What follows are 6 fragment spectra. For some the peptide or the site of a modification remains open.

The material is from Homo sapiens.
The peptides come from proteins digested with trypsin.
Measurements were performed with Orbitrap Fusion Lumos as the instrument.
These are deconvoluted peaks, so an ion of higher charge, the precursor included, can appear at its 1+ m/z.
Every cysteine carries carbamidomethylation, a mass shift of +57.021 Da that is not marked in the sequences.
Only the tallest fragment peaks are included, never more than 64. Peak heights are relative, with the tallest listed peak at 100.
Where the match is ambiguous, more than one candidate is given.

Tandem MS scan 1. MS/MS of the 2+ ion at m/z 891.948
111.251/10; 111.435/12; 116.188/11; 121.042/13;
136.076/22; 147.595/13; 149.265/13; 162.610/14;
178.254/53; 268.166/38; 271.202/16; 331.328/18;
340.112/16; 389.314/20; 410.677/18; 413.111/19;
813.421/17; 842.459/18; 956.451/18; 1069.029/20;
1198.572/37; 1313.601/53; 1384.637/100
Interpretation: LTALADLEDWEELEK(+8.01)
Est. probability: 0.90
Molecular formula: C73[13C]6H123N15[15N]2O29
Peak annotations:
ion	m/z
b(3)-18	268.166
y(7)	956.451
y(9)	1198.572
y(10)	1313.601
y(11)	1384.637

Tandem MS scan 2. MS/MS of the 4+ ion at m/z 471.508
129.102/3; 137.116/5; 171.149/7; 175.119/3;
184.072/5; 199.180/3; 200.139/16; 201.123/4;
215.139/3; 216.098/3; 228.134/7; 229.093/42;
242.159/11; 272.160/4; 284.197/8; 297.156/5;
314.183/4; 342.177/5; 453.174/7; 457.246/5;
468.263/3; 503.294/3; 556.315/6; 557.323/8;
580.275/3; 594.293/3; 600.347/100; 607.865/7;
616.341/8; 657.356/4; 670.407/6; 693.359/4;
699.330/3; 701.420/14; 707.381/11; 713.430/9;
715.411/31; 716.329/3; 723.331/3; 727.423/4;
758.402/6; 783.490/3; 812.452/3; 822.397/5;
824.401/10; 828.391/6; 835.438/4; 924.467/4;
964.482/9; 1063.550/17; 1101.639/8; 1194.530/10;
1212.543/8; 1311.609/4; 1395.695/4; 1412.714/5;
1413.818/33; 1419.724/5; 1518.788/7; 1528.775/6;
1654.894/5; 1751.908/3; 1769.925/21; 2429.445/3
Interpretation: IDK(+8.01)VNEIVETNR(+10.01)PDSK(+8.01)
Est. probability: 0.99
Molecular formula: C60[13C]18H133N15[15N]8O29
Peak annotations:
ion	m/z
y(1)-18	137.116
a(2)	201.123
y(2)	242.159
b(6)	707.381
y(7)	835.438
y(8)	964.482
y(9)	1063.550
y(12)	1419.724
y(13)	1518.788
y(14)	1654.894
y(15)-18	1751.908
y(15)	1769.925

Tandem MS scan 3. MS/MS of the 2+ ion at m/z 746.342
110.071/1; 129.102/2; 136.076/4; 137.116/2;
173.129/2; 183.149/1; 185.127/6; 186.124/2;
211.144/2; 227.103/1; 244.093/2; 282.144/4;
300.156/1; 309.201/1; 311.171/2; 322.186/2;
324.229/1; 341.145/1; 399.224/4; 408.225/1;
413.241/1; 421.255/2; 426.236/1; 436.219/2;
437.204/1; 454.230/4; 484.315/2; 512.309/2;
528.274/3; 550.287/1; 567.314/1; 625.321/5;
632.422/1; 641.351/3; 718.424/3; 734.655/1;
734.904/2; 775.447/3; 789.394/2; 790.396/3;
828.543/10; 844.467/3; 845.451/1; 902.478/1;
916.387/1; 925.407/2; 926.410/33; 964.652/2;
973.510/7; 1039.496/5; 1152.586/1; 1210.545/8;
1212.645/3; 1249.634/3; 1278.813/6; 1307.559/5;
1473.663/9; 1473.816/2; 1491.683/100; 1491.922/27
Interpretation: R(+10.01)DPMYNEYLDR(+10.01)
Est. probability: 0.50
Peak annotations:
ion	m/z
Y immonium	136.076
y(1)	185.127
b(2)	282.144
y(2)	300.156
y(3)	413.241
b(7)	916.387
y(9)	1210.545
b(10)	1307.559
precursor	1491.683

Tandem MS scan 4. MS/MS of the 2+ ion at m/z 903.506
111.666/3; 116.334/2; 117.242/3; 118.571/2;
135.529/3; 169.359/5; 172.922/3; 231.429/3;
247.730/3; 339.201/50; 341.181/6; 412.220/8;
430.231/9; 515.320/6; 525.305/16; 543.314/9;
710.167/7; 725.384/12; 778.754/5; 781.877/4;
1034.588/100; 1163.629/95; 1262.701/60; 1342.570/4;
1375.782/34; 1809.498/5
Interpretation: TLQSINNAFELLWKK at M+1
Est. probability: 0.55
Peak annotations:
ion	m/z
b(4)-18	412.220
b(4)	430.231
a(5)	515.320
b(5)-18	525.305
b(5)	543.314
y(8)	1034.588
y(10)	1262.701
y(11)	1375.782

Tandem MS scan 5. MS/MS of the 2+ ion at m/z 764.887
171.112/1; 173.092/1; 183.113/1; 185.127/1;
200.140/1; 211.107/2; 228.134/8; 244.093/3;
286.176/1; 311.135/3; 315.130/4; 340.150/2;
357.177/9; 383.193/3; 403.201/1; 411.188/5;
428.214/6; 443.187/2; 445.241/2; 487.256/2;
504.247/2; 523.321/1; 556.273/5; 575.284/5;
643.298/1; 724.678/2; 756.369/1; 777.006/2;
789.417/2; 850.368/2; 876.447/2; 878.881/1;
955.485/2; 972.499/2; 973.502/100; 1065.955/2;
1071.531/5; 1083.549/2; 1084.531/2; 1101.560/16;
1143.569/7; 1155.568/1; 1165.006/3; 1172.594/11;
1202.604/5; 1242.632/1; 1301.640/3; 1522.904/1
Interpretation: LNEAQPSTIATSMR(+10.01)
Est. probability: 0.99
Molecular formula: C56[13C]6H107N15[15N]4O23S
Peak annotations:
ion	m/z
int. AT	173.092
y(1)	185.127
a(2)	200.140
b(2)-17	211.107
b(2)	228.134
int. NE	244.093
int. TIA	286.176
int. NEA	315.130
b(3)-17	340.150
b(3)	357.177
y(3)	403.201
b(4)-17	411.188
b(4)	428.214
int. NEAQ	443.187
y(9)^2+	487.256
y(4)	504.247
b(5)	556.273
y(5)	575.284
precursor-17^2+	756.369
y(7)	789.417
y(8)	876.447
y(9)-18	955.485
y(9)	973.502
y(10)-18	1083.549
y(10)-17	1084.531
y(10)	1101.560
y(11)-17	1155.568
y(11)	1172.594
y(12)	1301.640

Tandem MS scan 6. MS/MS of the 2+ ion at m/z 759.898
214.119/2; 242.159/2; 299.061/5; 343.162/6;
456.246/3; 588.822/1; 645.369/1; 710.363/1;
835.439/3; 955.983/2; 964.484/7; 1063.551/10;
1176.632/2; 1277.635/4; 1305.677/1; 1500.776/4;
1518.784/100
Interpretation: VNEIVETNR(+10.01)PDSK(+8.01)
Est. probability: 0.99
Molecular formula: C50[13C]12H105N13[15N]6O24
Peak annotations:
ion	m/z
b(2)	214.119
y(2)	242.159
b(3)	343.162
b(4)	456.246
y(10)^2+	588.822
y(12)^2+	710.363
y(7)	835.439
y(8)	964.484
y(9)	1063.551
y(10)	1176.632
b(11)	1277.635
y(11)	1305.677
precursor	1518.784